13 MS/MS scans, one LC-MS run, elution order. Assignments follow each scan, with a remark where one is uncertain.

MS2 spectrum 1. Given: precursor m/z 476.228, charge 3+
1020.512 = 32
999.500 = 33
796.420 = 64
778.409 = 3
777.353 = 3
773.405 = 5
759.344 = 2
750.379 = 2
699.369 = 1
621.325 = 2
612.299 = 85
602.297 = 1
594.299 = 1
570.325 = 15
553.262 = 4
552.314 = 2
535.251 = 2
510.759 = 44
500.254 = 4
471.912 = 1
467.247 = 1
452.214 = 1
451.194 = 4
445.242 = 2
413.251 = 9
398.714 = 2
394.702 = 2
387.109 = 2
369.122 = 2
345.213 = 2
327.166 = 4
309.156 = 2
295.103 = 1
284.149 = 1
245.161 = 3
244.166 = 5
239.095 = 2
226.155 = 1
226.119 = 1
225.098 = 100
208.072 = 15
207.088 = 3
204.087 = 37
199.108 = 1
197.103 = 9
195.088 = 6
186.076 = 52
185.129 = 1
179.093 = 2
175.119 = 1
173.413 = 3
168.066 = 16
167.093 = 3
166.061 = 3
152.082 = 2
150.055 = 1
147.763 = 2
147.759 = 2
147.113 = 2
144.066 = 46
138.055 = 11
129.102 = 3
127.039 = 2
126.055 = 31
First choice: SHPEPQTPK + O-linked sugar of composition HexNAc2 (+406.159 Da) (site open)
Probability: 0.90
Other contenders: nothing close
Fragment assignments:
- y1, 147.113
- y2, 244.166
- y3, 345.213
- y5, 570.325
- y6, 699.369
- y7, 796.420
- y7^2+, 398.714
- y8^2+, 467.247
- b2, 225.098
- b4, 451.194
- b7, 777.353
- y1-18, 129.102
- y2-18, 226.155
- y5-18, 552.314
- y7-18, 778.409
- b2-18, 207.088
- b7-18, 759.344
- a2, 197.103
- oxonium HexNAc fragment, 138.055
- oxonium HexNAc fragment, 144.066
- oxonium HexNAc-2H2O, 168.066
- oxonium HexNAc-H2O, 186.076
- oxonium HexNAc, 204.087
- Y0^2+, 510.759
- Y1^2+, 612.299
- Y0, 1020.512
- internal TP, 199.108
- internal PQ, 226.119
- internal PQT-18, 309.156
- internal PQT, 327.166
- internal PEPQ, 452.214
- internal PEPQT, 553.262

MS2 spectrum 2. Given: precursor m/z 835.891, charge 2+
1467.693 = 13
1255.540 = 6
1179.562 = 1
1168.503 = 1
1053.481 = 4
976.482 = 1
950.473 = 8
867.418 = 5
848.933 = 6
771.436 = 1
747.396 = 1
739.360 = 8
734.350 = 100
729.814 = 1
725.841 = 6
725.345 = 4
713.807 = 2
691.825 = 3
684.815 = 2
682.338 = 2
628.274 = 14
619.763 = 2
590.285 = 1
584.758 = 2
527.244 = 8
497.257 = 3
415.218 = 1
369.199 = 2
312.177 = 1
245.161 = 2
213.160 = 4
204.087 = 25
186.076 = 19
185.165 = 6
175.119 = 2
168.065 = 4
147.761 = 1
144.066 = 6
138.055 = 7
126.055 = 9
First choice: VIS[Glycan:O-HexNAc1]DGEQGGQQGHR
Probability: 0.90
Other contenders: nothing close
Modified residues: O-linked sugar of composition HexNAc1 on S3
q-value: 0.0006
Source protein: Solute carrier family 38 member 10 (SLC38A10, Q9HBR0)
Location: 963-976
Fragment assignments:
- y1, 175.119
- y2, 312.177
- y3, 369.199
- y4, 497.257
- y6, 682.338
- y7, 739.360
- y8, 867.418
- y10, 1053.481
- y10^2+, 527.244
- y11, 1168.503
- y11^2+, 584.758
- y12, 1255.540
- y12^2+, 628.274
- y13^2+, 684.815
- b2, 213.160
- b4, 415.218
- y12-17^2+, 619.763
- a2, 185.165
- oxonium HexNAc fragment, 138.055
- oxonium HexNAc fragment, 144.066
- oxonium HexNAc-2H2O, 168.065
- oxonium HexNAc-H2O, 186.076
- oxonium HexNAc, 204.087
- Y0^2+, 734.350
- Y0, 1467.693

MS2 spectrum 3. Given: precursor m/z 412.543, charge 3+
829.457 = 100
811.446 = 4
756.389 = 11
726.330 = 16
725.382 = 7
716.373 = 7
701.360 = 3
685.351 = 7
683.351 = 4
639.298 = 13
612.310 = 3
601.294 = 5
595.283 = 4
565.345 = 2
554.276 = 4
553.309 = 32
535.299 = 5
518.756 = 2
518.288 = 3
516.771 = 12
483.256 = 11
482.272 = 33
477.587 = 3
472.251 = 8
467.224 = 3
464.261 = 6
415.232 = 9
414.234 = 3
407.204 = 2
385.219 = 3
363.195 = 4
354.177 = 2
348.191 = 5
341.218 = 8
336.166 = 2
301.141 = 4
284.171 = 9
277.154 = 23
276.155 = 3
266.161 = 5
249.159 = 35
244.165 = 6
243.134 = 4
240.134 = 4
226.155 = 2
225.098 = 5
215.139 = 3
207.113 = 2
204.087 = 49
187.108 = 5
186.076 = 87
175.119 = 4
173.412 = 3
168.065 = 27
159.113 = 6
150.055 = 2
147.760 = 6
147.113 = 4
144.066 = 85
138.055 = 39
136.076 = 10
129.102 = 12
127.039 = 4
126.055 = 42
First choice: LYAPT[Glycan:O-HexNAc2]HK
Probability: 0.90
Other contenders: nothing close
Modified residues: O-linked sugar of composition HexNAc2 on T5
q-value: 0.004
Source protein: Golgi integral membrane protein 4 (GOLIM4, O00461)
Location: 304-310
Fragment assignments:
- y1, 147.113
- y2, 284.171
- y3, 385.219
- y4, 482.272
- y5, 553.309
- y6, 716.373
- b2, 277.154
- b3, 348.191
- b6, 683.351
- y1-18, 129.102
- y2-18, 266.161
- y4-18, 464.261
- y5-18, 535.299
- a2, 249.159
- oxonium HexNAc fragment, 138.055
- oxonium HexNAc fragment, 144.066
- oxonium HexNAc-2H2O, 168.065
- oxonium HexNAc-H2O, 186.076
- oxonium HexNAc, 204.087
- Y0^2+, 415.232
- Y1^2+, 516.771
- Y0, 829.457
- internal PTH, 336.166
- internal APTH, 407.204
- immonium Y, 136.076

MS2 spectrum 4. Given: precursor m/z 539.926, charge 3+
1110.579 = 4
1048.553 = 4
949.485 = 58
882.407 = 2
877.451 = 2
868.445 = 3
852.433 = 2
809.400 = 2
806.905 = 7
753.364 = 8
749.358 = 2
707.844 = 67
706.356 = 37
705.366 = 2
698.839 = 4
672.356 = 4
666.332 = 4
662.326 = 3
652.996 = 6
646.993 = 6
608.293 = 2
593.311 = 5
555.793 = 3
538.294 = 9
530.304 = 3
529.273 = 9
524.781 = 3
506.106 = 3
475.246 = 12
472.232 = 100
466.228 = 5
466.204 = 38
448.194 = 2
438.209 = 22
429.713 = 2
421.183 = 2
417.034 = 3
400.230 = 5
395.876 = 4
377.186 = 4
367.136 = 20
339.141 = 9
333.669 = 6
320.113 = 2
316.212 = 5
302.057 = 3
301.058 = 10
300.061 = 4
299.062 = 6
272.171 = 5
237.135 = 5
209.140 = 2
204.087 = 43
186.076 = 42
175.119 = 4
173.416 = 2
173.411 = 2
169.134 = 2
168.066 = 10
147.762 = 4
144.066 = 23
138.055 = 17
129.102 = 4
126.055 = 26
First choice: GGDHVPVS[Glycan:O-HexNAc1]HEQPR
Probability: 0.90
Other contenders: nothing close
Modified residues: O-linked sugar of composition HexNAc1 on S8
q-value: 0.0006
Source protein: Solute carrier family 38 member 10 (SLC38A10, Q9HBR0)
Location: 990-1002
Fragment assignments:
- y1, 175.119
- y2, 272.171
- y3, 400.230
- y4, 529.273
- y5, 666.332
- y5^2+, 333.669
- y6, 753.364
- y6^2+, 377.186
- y7, 852.433
- y8, 949.485
- y8^2+, 475.246
- y9, 1048.553
- y9^2+, 524.781
- y10^2+, 593.311
- y10^3+, 395.876
- b4, 367.136
- b5, 466.204
- b7, 662.326
- b8, 749.358
- b5-18, 448.194
- a4, 339.141
- a5, 438.209
- oxonium HexNAc fragment, 138.055
- oxonium HexNAc fragment, 144.066
- oxonium HexNAc-2H2O, 168.066
- oxonium HexNAc-H2O, 186.076
- oxonium HexNAc, 204.087
- Y0^3+, 472.232
- Y0^2+, 707.844
- internal HV-28, 209.140
- internal HV, 237.135

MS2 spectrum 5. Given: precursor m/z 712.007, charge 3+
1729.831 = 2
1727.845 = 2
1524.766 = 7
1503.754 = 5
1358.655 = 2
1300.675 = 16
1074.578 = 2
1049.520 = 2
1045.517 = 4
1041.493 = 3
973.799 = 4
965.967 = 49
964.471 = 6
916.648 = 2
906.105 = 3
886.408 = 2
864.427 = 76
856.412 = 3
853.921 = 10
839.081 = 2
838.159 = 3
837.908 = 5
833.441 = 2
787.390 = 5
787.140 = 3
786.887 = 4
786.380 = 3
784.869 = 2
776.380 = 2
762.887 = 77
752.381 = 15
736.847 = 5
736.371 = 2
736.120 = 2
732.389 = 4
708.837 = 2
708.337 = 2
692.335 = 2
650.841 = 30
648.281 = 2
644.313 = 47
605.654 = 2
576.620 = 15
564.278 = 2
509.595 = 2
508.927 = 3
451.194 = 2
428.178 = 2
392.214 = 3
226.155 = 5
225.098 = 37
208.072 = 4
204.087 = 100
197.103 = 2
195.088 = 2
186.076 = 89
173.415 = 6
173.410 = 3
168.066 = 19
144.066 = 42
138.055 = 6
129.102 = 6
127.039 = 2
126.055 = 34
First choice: SHPELQTPKDSTGK and O-linked sugar of composition HexNAc3 (+609.238 Da), position not fixed by the fragments
Probability: 0.90
Other contenders: nothing close
Fragment assignments:
- y4, 392.214
- y7, 732.389
- y8, 833.441
- y10, 1074.578
- y12, 1300.675
- y12^2+, 650.841
- b2, 225.098
- b4, 451.194
- b5, 564.278
- b6, 692.335
- y1-18, 129.102
- a2, 197.103
- oxonium HexNAc fragment, 138.055
- oxonium HexNAc fragment, 144.066
- oxonium HexNAc-2H2O, 168.066
- oxonium HexNAc-H2O, 186.076
- oxonium HexNAc, 204.087
- Y0^3+, 508.927
- Y1^3+, 576.620
- Y0^2+, 762.887
- Y1^2+, 864.427
- Y0, 1524.766
- Y1, 1727.845
- internal PK, 226.155

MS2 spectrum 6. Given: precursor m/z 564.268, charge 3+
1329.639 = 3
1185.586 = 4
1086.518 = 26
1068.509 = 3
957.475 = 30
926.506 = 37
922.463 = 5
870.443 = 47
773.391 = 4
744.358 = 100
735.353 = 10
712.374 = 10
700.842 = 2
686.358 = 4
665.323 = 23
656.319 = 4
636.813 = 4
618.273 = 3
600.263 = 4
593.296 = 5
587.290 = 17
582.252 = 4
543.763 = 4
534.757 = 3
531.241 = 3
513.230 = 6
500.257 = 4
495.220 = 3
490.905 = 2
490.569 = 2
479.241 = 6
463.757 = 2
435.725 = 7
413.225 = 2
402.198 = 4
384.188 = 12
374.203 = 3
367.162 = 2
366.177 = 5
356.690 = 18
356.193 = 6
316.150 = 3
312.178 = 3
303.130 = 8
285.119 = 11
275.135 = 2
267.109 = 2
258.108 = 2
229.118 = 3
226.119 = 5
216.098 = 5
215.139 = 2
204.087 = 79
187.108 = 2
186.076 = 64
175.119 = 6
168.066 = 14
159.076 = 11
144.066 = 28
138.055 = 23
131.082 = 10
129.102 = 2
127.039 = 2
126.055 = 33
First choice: SAGSVESPSVSSTHR plus O-linked sugar of composition HexNAc1 (+203.079 Da), site not determined
Probability: 0.90
Other contenders: nothing close
Fragment assignments:
- y1, 175.119
- y2, 312.178
- y3, 413.225
- y4, 500.257
- y5, 587.290
- y6, 686.358
- y7, 773.391
- y8, 870.443
- y8^2+, 435.725
- y9, 957.475
- y9^2+, 479.241
- y10, 1086.518
- y10^2+, 543.763
- y11, 1185.586
- y11^2+, 593.296
- y12^2+, 636.813
- y13, 1329.639
- y13^2+, 665.323
- y14^2+, 700.842
- b2, 159.076
- b3, 216.098
- b4, 303.130
- b5, 402.198
- b6, 531.241
- b7, 618.273
- y10-18, 1068.509
- y10-18^2+, 534.757
- y13-18^2+, 656.319
- b4-18, 285.119
- b5-18, 384.188
- b6-18, 513.230
- b7-18, 600.263
- a2, 131.082
- a4, 275.135
- a5, 374.203
- oxonium HexNAc fragment, 138.055
- oxonium HexNAc fragment, 144.066
- oxonium HexNAc-2H2O, 168.066
- oxonium HexNAc-H2O, 186.076
- oxonium HexNAc, 204.087
- Y0^2+, 744.358
- internal SV, 187.108
- internal VE, 229.118
- internal SVE, 316.150

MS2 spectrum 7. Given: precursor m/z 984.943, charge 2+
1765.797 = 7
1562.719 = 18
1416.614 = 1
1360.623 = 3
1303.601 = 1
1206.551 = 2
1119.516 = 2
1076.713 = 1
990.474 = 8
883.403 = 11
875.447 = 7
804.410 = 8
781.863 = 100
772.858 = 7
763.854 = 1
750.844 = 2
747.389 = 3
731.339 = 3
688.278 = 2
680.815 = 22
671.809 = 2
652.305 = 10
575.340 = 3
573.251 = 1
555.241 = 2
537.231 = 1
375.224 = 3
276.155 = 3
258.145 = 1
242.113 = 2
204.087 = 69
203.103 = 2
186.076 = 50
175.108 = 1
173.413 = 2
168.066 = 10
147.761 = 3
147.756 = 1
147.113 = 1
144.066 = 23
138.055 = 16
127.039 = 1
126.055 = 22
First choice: TTGPSEDAGGDSLVEK + O-linked sugar of composition HexNAc2 (+406.159 Da) (site open)
Probability: 0.90
Other contenders: nothing close
Fragment assignments:
- y1, 147.113
- y2, 276.155
- y3, 375.224
- y5, 575.340
- y7, 747.389
- y8, 804.410
- y9, 875.447
- y10, 990.474
- y11, 1119.516
- y12, 1206.551
- y13, 1303.601
- y13^2+, 652.305
- y14, 1360.623
- y14^2+, 680.815
- y15^2+, 731.339
- b2, 203.103
- b6, 573.251
- b7, 688.278
- b15, 1416.614
- y2-18, 258.145
- y14-18^2+, 671.809
- b3-18, 242.113
- b6-18, 555.241
- a2, 175.108
- oxonium HexNAc fragment, 138.055
- oxonium HexNAc fragment, 144.066
- oxonium HexNAc-2H2O, 168.066
- oxonium HexNAc-H2O, 186.076
- oxonium HexNAc, 204.087
- Y0^2+, 781.863
- Y1^2+, 883.403
- Y0, 1562.719
- Y1, 1765.797

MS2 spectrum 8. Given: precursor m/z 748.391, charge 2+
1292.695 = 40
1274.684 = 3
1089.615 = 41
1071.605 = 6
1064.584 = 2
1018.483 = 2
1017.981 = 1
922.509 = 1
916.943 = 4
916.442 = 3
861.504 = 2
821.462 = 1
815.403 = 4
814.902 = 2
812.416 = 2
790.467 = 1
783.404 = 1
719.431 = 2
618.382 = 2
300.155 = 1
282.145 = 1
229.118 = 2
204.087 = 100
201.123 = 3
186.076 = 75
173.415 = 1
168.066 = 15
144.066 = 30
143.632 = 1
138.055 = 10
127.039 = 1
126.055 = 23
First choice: EVAATGTSILK with O-linked sugar of composition HexNAc2 (+406.159 Da); the site is not settled
Probability: 0.90
Other contenders: nothing close
Fragment assignments:
- y6, 618.382
- y7, 719.431
- y8, 790.467
- y9, 861.504
- b2, 229.118
- b3, 300.155
- b3-18, 282.145
- b9-18, 812.416
- a2, 201.123
- oxonium HexNAc fragment, 138.055
- oxonium HexNAc fragment, 144.066
- oxonium HexNAc-2H2O, 168.066
- oxonium HexNAc-H2O, 186.076
- oxonium HexNAc, 204.087
- Y0, 1089.615
- Y1, 1292.695

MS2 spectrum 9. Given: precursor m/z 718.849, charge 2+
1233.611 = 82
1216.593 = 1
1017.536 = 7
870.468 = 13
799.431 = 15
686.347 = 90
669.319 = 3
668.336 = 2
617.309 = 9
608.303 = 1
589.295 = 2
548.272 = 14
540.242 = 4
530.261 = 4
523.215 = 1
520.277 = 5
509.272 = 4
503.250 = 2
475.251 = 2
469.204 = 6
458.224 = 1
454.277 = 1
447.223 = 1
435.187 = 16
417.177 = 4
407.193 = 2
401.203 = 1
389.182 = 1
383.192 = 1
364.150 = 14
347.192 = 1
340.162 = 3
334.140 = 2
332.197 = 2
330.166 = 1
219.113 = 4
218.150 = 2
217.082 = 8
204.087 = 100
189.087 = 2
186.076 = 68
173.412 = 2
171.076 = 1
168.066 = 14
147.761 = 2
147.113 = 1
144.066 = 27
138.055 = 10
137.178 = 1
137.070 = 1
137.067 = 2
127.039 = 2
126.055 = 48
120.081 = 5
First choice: T[Glycan:O-HexNAc1]DFALPNQEAK
Probability: 0.90
Other contenders: nothing close
Modified residues: O-linked sugar of composition HexNAc1 on T1
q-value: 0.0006
Source protein: Volume-regulated anion channel subunit LRRC8D (LRRC8D, Q7L1W4)
Location: 118-128
Fragment assignments:
- y1, 147.113
- y2, 218.150
- y3, 347.192
- y4, 475.251
- y5, 589.295
- y6, 686.347
- y7, 799.431
- y8, 870.468
- y9, 1017.536
- y9^2+, 509.272
- b2, 217.082
- b3, 364.150
- b4, 435.187
- b5, 548.272
- y3-17, 330.166
- y4-17, 458.224
- y6-18, 668.336
- y6-17, 669.319
- b4-18, 417.177
- b5-18, 530.261
- a2, 189.087
- a4, 407.193
- a5, 520.277
- oxonium HexNAc fragment, 138.055
- oxonium HexNAc fragment, 144.066
- oxonium HexNAc-2H2O, 168.066
- oxonium HexNAc-H2O, 186.076
- oxonium HexNAc, 204.087
- Y0^2+, 617.309
- Y0, 1233.611
- internal FA, 219.113
- internal FAL, 332.197
- internal DFA, 334.140
- internal PNQ, 340.162
- internal DFAL, 447.223
- internal PNQE, 469.204
- internal PNQEA, 540.242
- immonium F, 120.081

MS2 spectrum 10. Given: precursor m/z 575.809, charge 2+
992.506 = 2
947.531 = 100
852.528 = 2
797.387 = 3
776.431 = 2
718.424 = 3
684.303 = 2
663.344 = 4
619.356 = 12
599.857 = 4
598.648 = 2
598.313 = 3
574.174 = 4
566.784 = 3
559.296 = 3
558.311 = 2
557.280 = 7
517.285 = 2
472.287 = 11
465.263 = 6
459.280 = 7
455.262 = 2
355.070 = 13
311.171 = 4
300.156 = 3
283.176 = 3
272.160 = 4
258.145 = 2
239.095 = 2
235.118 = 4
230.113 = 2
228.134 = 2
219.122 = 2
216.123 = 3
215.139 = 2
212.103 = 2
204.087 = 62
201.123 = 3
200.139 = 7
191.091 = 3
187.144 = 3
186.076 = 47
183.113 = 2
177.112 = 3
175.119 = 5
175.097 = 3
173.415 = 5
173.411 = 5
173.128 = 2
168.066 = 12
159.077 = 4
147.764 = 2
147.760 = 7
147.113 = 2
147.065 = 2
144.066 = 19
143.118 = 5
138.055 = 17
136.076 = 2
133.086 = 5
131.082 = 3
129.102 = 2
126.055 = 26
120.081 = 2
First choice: GATVFPSLR and O-linked sugar of composition HexNAc1 (+203.079 Da), position not fixed by the fragments
Probability: 0.90
Other contenders: nothing close
Fragment assignments:
- y1, 175.119
- y4, 472.287
- y5, 619.356
- y6, 718.424
- b3, 230.113
- y4-17, 455.262
- y4-17^2+, 228.134
- b3-18, 212.103
- b4-18, 311.171
- oxonium HexNAc fragment, 138.055
- oxonium HexNAc fragment, 144.066
- oxonium HexNAc-2H2O, 168.066
- oxonium HexNAc-H2O, 186.076
- oxonium HexNAc, 204.087
- Y0, 947.531
- internal TV-28, 173.128
- internal TV-18, 183.113
- internal TV, 201.123
- internal ATV, 272.160
- immonium F, 120.081

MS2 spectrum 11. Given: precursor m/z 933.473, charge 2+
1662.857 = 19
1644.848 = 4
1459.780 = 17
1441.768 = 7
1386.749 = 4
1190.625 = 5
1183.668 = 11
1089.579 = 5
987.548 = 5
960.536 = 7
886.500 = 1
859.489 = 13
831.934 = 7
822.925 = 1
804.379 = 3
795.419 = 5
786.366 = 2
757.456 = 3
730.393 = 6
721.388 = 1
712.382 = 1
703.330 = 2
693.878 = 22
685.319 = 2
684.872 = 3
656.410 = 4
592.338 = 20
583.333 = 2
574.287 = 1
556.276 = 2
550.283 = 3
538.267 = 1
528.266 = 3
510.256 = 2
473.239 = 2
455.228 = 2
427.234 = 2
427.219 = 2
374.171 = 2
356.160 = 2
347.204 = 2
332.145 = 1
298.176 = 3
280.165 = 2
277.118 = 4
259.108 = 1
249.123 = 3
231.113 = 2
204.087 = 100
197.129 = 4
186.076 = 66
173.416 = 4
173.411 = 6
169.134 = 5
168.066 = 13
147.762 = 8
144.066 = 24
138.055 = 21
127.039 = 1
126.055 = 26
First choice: EFPVTETPLVTAR, carrying O-linked sugar of composition HexNAc2 (+406.159 Da) at an undetermined site
Probability: 0.90
Other contenders: nothing close
Fragment assignments:
- y3, 347.204
- y6, 656.410
- y7, 757.456
- y8, 886.500
- y9, 987.548
- y11, 1183.668
- y11^2+, 592.338
- b2, 277.118
- b3, 374.171
- b4, 473.239
- b5, 574.287
- b6, 703.330
- b7, 804.379
- y11-18^2+, 583.333
- b2-18, 259.108
- b3-18, 356.160
- b4-18, 455.228
- b5-18, 556.276
- b6-18, 685.319
- b7-18, 786.366
- a2, 249.123
- oxonium HexNAc fragment, 138.055
- oxonium HexNAc fragment, 144.066
- oxonium HexNAc-2H2O, 168.066
- oxonium HexNAc-H2O, 186.076
- oxonium HexNAc, 204.087
- Y0^2+, 730.393
- Y1^2+, 831.934
- Y0, 1459.780
- Y1, 1662.857
- internal PV-28, 169.134
- internal PV, 197.129
- internal PVT-18, 280.165
- internal PVT, 298.176
- internal TET, 332.145
- internal PVTE, 427.219
- internal PVTET, 528.266

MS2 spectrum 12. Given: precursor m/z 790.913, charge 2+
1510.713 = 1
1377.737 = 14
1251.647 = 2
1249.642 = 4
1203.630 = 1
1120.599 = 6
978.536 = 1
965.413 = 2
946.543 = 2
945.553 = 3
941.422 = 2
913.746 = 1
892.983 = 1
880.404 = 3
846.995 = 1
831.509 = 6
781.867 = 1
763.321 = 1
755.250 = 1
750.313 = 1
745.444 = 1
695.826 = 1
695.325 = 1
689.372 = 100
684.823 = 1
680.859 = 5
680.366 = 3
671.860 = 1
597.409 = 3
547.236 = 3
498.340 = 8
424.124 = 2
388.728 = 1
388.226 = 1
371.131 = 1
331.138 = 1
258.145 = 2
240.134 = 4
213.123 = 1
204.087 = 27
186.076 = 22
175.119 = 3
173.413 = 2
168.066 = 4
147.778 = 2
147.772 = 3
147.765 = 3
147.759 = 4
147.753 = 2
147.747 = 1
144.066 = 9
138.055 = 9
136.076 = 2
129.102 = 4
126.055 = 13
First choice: KESSDSFVPLLR with O-linked sugar of composition HexNAc1 (+203.079 Da) (unlocalised)
Probability: 0.90
Other contenders: nothing close
Fragment assignments:
- y1, 175.119
- y4, 498.340
- y5, 597.409
- y7, 831.509
- y8, 946.543
- y10, 1120.599
- y11, 1249.642
- b2, 258.145
- b5, 547.236
- b8, 880.404
- b11, 1203.630
- b2-18, 240.134
- b7-18, 763.321
- oxonium HexNAc fragment, 138.055
- oxonium HexNAc fragment, 144.066
- oxonium HexNAc-2H2O, 168.066
- oxonium HexNAc-H2O, 186.076
- oxonium HexNAc, 204.087
- Y0^2+, 689.372
- Y0, 1377.737

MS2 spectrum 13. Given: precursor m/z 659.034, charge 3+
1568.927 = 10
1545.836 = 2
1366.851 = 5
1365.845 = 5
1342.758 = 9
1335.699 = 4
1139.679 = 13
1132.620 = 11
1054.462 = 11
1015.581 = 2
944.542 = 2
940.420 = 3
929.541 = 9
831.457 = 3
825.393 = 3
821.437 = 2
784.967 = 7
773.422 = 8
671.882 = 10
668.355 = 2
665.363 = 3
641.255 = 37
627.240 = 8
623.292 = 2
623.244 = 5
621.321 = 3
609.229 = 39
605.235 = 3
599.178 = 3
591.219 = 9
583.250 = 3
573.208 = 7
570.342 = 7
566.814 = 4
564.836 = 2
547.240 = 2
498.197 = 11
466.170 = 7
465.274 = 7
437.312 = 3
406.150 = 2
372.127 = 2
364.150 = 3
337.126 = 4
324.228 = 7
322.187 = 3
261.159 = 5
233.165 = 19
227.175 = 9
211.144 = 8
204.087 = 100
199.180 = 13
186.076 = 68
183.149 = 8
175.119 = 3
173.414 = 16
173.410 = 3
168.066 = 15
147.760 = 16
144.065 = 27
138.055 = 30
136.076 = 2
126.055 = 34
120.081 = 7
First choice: not identified

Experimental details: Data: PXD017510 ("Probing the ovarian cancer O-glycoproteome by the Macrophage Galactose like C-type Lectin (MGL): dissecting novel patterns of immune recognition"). The sample analysed here came from Homo sapiens. The study probes the ovarian cancer O-glycoproteome for Tn-carrying glycopeptides that bind the dendritic cell lectin MGL, using lectin weak affinity chromatography with MGL or VVA on glycoengineered ovarian cancer cells (COSMC knockout SimpleCells) and tumor tissues. These runs are VVA-enriched glycopeptides from total cell lysate or secretome of two ovarian cancer cell lines. Proteolysis: trypsin. MS instrument: Orbitrap Fusion | fragmentation: HCD.